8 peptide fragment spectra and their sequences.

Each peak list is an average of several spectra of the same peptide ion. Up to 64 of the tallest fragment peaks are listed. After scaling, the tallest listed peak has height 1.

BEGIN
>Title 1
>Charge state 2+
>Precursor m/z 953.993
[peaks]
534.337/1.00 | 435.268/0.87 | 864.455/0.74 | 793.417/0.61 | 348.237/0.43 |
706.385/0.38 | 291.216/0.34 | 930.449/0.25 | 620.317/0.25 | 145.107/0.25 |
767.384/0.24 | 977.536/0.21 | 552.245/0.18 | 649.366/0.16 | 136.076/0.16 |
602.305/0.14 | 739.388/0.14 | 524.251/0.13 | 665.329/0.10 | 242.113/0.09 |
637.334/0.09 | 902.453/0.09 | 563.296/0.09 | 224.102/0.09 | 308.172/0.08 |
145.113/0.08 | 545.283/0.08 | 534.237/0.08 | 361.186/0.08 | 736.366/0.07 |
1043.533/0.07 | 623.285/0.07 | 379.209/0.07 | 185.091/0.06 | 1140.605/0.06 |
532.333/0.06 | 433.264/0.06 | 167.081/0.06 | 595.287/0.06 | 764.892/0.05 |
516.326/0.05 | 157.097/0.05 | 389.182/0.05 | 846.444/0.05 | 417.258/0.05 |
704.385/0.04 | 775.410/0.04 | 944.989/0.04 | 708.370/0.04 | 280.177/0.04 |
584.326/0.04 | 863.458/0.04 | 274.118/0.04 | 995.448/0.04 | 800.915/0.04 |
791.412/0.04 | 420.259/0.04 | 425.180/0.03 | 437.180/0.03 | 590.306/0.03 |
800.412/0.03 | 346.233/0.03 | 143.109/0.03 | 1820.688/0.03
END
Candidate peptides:
  [iTRAQ4plex]-YAPSGFYIASGDVSGK[iTRAQ4plex]	almost certain
Bond coverage: 14 of 15
Residues whose order the peaks leave open: P3-S4
Fragment annotation: y1 +K[iTRAQ4plex] (291.22), y2 +G (348.24), y3 +S (435.27), y4 +V (534.34), y5 +D (649.37), y6 +G (706.39), y7 +S (793.42), y8 +A (864.46), y9 +I (977.54), y10 +Y (1140.61), y14++ (764.89), y15++ +A (800.41), b1 +[iTRAQ4plex]-Y (308.17), b2 +A (379.21), b4 +PS (563.30), b5 +G (620.32), b6 +F (767.38), b7 +Y (930.45), b8 +I (1043.53), y3-H2O (417.26), y4-H2O (516.33), y7-H2O (775.41), y8-H2O (846.44), y15-H2O++ (791.41), b4-H2O (545.28), b5-H2O (602.31), a1 (280.18), a6 (739.39), a7 (902.45), precursor-H2O++ (944.99), int. PS-CO (157.10), int. PS-H2O (167.08), int. PS (185.09), int. PSG-H2O (224.10), int. PSG (242.11), int. PSGF (389.18), int. PSGFY (552.25), int. PSGFYI (665.33), imm(Y) (136.08), tag ion (145.11), y15++ M+1 (800.92)

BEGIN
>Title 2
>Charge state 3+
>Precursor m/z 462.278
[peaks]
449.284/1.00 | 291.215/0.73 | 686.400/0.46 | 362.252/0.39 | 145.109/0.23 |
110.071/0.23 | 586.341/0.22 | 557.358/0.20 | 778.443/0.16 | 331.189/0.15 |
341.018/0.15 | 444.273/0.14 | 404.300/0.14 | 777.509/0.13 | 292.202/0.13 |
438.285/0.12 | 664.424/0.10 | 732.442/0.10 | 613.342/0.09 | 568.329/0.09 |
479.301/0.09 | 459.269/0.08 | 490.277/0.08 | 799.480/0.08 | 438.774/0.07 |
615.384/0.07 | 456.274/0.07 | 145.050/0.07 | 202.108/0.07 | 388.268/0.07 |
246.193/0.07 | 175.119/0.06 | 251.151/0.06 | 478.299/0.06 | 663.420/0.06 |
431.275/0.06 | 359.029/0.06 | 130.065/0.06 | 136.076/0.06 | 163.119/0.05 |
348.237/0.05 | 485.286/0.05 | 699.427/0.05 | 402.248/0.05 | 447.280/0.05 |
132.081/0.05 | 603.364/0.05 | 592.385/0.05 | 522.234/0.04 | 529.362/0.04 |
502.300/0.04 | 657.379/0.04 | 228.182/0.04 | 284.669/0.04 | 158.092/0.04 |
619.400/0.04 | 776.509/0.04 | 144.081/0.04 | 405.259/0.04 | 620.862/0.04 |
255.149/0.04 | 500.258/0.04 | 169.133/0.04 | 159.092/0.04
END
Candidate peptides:
  [iTRAQ4plex]-WIIEIHSAK[iTRAQ4plex]	almost certain
Bond coverage: 8 of 8
Residues whose order the peaks leave open: none
Fragment annotation: y1 +K[iTRAQ4plex] (291.22), y2 +A (362.25), y3 +S (449.28), y4 +H (586.34), y5 +I (699.43), b1 +[iTRAQ4plex]-W (331.19), b2 +I (444.27), b3 +I (557.36), b4 +E (686.40), b5 +I (799.48), y3-H2O (431.28), y4-H2O (568.33), y4-H2O++ (284.67), a3 (529.36), precursor-H2O+++ (456.27), int. IH (251.15), imm(H) (110.07), imm(W) (159.09), tag ion (145.11)

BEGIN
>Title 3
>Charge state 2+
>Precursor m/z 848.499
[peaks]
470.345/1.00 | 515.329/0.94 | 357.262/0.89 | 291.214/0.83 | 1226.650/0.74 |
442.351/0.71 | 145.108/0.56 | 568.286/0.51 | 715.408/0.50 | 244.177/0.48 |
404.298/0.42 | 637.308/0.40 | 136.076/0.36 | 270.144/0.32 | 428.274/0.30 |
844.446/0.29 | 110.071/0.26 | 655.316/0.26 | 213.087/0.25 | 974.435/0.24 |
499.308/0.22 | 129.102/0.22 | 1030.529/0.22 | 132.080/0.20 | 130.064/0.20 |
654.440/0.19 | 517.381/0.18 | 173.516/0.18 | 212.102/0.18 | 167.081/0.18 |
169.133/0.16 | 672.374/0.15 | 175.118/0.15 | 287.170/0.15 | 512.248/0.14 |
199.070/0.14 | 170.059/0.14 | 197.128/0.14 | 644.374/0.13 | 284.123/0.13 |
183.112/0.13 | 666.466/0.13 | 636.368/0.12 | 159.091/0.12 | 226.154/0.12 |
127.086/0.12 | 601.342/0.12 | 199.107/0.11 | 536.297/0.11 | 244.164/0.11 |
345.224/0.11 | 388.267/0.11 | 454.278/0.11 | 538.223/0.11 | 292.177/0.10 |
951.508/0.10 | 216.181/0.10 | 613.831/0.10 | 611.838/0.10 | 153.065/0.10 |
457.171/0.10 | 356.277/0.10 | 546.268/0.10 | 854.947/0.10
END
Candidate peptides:
  [iTRAQ4plex]-VLLPVWEAEGLGLR	almost certain
Bond coverage: 10 of 13
Residues whose order the peaks leave open: P4-V5, G10-L11, G12-L13
Fragment annotation: y1 +R (175.12), y3 +GL (345.22), y5 +GL (515.33), y6 +E (644.37), y7 +A (715.41), y8 +E (844.45), y9 +W (1030.53), y11 +PV (1226.65), y11++ (613.83), b1 +[iTRAQ4plex]-V (244.18), b2 +L (357.26), b3 +L (470.35), b5 +PV (666.47), a1 (216.18), a3 (442.35), int. PV-CO (169.13), int. PV (197.13), int. PVWE (512.25), imm(W) (159.09), tag ion (145.11)

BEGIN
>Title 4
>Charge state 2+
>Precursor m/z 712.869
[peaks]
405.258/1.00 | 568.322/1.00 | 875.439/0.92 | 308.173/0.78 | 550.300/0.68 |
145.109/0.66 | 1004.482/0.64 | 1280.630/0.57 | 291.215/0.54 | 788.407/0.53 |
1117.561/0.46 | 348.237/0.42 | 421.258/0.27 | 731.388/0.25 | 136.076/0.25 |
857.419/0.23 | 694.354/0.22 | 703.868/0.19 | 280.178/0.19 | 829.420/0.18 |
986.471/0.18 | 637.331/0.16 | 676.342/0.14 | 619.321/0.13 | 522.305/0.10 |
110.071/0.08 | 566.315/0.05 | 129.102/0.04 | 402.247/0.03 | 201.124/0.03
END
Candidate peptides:
  [iTRAQ4plex]-YIESGYYGGK[iTRAQ4plex]	almost certain
Bond coverage: 9 of 9
Residues whose order the peaks leave open: none
Fragment annotation: y1 +K[iTRAQ4plex] (291.22), y2 +G (348.24), y3 +G (405.26), y4 +Y (568.32), y5 +Y (731.39), y6 +G (788.41), y7 +S (875.44), y8 +E (1004.48), y9 +I (1117.56), b1 +[iTRAQ4plex]-Y (308.17), b2 +I (421.26), b3 +E (550.30), b4 +S (637.33), b5 +G (694.35), b6 +Y (857.42), y8-H2O (986.47), b4-H2O (619.32), b5-H2O (676.34), a1 (280.18), a3 (522.31), a6 (829.42), precursor-H2O++ (703.87), imm(Y) (136.08), tag ion (145.11)

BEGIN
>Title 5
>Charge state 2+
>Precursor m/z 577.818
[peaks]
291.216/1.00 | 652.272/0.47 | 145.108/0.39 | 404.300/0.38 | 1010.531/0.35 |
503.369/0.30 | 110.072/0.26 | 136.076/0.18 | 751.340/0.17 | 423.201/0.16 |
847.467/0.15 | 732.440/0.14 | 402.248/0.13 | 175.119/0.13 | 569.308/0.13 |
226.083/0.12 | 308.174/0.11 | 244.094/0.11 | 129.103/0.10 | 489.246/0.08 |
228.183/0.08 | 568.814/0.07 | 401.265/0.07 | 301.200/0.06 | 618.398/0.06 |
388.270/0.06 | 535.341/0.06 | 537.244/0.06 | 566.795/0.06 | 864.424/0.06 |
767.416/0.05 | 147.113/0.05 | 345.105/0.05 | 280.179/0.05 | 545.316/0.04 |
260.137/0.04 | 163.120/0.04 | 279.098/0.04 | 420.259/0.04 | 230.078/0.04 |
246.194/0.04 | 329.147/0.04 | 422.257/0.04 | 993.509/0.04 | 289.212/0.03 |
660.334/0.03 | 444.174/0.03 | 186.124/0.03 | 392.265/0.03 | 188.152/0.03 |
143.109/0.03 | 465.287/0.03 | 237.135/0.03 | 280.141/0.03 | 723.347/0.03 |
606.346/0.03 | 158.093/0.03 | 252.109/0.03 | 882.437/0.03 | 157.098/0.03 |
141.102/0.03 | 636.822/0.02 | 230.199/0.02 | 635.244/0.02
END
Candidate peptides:
  [iTRAQ4plex]-YDNDVIK[iTRAQ4plex]	almost certain
Bond coverage: 6 of 6
Residues whose order the peaks leave open: none
Fragment annotation: y1 +K[iTRAQ4plex] (291.22), y2 +I (404.30), y3 +V (503.37), y4 +D (618.40), y5 +N (732.44), y6 +D (847.47), b1 +[iTRAQ4plex]-Y (308.17), b2 +D (423.20), b3 +N (537.24), b4 +D (652.27), b5 +V (751.34), b6 +I (864.42), b4-NH3 (635.24), a1 (280.18), a5 (723.35), precursor-H2O++ (568.81), precursor-NH3++ (569.31), int. DN (230.08), int. NDV (329.15), int. DND (345.11), int. DNDV (444.17), imm(Y) (136.08), tag ion (145.11)

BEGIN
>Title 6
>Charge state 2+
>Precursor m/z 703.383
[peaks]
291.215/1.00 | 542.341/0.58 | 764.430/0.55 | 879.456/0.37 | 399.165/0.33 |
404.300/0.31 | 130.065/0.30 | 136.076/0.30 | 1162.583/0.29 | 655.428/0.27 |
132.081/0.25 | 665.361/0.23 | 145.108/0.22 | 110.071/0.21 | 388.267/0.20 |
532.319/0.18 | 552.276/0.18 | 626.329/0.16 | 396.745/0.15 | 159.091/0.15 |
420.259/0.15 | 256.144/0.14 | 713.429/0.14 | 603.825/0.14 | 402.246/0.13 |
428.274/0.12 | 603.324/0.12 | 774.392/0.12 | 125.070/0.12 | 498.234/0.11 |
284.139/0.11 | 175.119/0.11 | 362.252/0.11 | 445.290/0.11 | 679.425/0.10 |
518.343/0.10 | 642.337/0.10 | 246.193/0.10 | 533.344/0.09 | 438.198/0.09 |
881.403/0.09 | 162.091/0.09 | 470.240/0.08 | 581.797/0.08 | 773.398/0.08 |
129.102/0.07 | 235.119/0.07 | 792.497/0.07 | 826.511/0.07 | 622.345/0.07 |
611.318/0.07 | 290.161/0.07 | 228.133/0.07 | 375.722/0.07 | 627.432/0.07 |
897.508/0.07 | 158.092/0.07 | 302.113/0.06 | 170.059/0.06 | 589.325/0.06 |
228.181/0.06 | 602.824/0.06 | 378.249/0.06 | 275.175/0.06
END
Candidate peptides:
  [iTRAQ4plex]-VPWDVLYVDR	almost certain
Bond coverage: 6 of 9
Residues whose order the peaks leave open: P2-W3, Y7-D9
Fragment annotation: y1 +R (175.12), y4 +YVD (552.28), y5 +L (665.36), y6 +V (764.43), y7 +D (879.46), y9 +PW (1162.58), y9++ (581.80), b4 (642.34), y1-NH3 (158.09), int. PWD (399.17), int. PWDV (498.23), int. PWDVL (611.32), int. PWDVLY (774.39), imm(Y) (136.08), imm(W) (159.09), tag ion (145.11)

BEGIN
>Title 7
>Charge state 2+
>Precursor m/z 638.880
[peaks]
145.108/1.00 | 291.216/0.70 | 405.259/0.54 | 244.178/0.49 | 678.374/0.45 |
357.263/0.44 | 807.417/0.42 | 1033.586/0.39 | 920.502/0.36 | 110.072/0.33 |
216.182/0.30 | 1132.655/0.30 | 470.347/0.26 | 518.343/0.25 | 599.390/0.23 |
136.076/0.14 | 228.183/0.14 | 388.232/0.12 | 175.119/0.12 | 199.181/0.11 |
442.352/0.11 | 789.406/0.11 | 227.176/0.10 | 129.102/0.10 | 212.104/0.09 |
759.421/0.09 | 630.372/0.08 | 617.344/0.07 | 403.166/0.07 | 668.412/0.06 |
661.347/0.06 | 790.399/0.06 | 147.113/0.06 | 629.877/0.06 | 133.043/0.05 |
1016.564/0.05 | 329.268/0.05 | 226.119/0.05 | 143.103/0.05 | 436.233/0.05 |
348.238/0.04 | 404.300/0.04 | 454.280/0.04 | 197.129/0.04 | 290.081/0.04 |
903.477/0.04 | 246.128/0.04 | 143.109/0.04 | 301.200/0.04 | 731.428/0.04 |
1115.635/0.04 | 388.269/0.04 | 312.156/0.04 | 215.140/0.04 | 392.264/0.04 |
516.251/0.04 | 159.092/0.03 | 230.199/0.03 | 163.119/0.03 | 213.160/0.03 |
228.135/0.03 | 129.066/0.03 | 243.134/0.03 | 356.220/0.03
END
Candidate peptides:
  [iTRAQ4plex]-VLLEC[Carbamidomethyl]LNK[iTRAQ4plex]	almost certain
Bond coverage: 7 of 7
Residues whose order the peaks leave open: none
Fragment annotation: y1 +K[iTRAQ4plex] (291.22), y2 +N (405.26), y3 +L (518.34), y4 +C[Carbamidomethyl] (678.37), y5 +E (807.42), y6 +L (920.50), y7 +L (1033.59), b1 +[iTRAQ4plex]-V (244.18), b2 +L (357.26), b3 +L (470.35), b4 +E (599.39), b5 +C[Carbamidomethyl] (759.42), y2-NH3 (388.23), y4-NH3 (661.35), y5-H2O (789.41), y6-NH3 (903.48), y7-NH3 (1016.56), a1 (216.18), a2 (329.27), a3 (442.35), a5 (731.43), precursor-H2O++ (629.88), precursor-NH3++ (630.37), int. LL-CO (199.18), int. LE-CO (215.14), int. LL (227.18), int. LN (228.14), int. LE (243.13), int. EC[Carbamidomethyl] (290.08), int. LLE (356.22), int. LEC[Carbamidomethyl] (403.17), int. LLEC[Carbamidomethyl] (516.25), imm(C(cam)) (133.04), tag ion (145.11), y5-H2O M+1 (790.40)

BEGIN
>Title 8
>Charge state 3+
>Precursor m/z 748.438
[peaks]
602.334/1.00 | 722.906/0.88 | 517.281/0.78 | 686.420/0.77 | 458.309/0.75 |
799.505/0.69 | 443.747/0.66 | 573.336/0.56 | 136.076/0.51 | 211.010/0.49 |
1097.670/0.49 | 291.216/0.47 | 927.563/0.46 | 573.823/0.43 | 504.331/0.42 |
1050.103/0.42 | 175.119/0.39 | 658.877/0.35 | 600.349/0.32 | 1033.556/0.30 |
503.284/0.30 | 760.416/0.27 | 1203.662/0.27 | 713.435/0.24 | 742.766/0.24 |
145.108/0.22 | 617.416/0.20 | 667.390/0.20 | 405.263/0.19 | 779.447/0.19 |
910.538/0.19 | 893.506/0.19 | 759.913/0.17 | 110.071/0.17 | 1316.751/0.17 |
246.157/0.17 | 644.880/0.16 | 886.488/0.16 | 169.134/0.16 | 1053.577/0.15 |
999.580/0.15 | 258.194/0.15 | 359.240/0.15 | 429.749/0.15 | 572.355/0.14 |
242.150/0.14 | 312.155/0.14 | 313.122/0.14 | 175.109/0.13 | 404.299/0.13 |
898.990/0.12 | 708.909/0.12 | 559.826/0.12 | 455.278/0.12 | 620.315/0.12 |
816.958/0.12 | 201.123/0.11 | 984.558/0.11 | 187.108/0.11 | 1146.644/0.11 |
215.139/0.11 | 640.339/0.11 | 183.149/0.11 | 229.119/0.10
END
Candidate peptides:
  [iTRAQ4plex]-TQLRNEFIGLQLLDVLAR	almost certain
Bond coverage: 13 of 17
Residues whose order the peaks leave open: Q2-E6
Fragment annotation: y1 +R (175.12), y3 +LA (359.24), y4 +V (458.31), y5 +D (573.34), y6 +L (686.42), y7 +L (799.51), y8 +Q (927.56), y10 +GL (1097.67), b1 +[iTRAQ4plex]-T (246.16), b6 (886.49), b6++ (443.75), b7 +F (1033.56), b7++ (517.28), b8 +I (1146.64), b8++ (573.82), b9 +G (1203.66), b9++ (602.33), b10 +L (1316.75), b10++ (658.88), b11++ +Q (722.91), b12++ +L (779.45), b14++ +LD (893.51), b16++ +VL (999.58), y8-NH3 (910.54), y8-H2O++ (455.28), precursor-NH3+++ (742.77), int. LD-CO (201.12), int. LD (229.12), int. QL (242.15), tag ion (145.11)

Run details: Sample source (organism): Plasmodium falciparum. Frag. method: HCD.